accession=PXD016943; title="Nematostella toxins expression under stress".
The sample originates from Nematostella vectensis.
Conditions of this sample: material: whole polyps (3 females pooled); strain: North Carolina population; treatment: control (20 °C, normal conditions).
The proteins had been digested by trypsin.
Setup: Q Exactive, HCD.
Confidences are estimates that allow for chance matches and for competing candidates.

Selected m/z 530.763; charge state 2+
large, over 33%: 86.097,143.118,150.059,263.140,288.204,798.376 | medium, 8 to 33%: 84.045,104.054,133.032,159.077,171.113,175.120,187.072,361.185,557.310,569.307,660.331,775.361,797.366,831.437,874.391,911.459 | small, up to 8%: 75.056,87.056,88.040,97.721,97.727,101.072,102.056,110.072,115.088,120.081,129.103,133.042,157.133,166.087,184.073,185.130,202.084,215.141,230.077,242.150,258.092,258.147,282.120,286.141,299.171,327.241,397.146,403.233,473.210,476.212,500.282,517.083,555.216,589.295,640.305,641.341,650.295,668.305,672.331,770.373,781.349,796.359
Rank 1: NDSRPVELM
How sure: probable
Formula: C43H73N13O16S
Share of listed intensity explained: 44%
Cleavage: one end was not made by the enzyme
Residues whose order the peaks leave open: N1-D2, S3-R4, P5-E7
Marked peaks: y1+ at 150.059, y2+ at 263.140, y7+ at 831.437, b2+ at 230.077, b4+ at 473.210, b7+ at 798.376, b8+ at 911.459, b7-NH3+ at 781.349, a1+ at 87.056, a2+ at 202.084, a7+ at 770.373, imm(E-H2O) at 84.045, imm(L/I) at 86.097, imm(D) at 88.040, imm(E) at 102.056, imm(M) at 104.054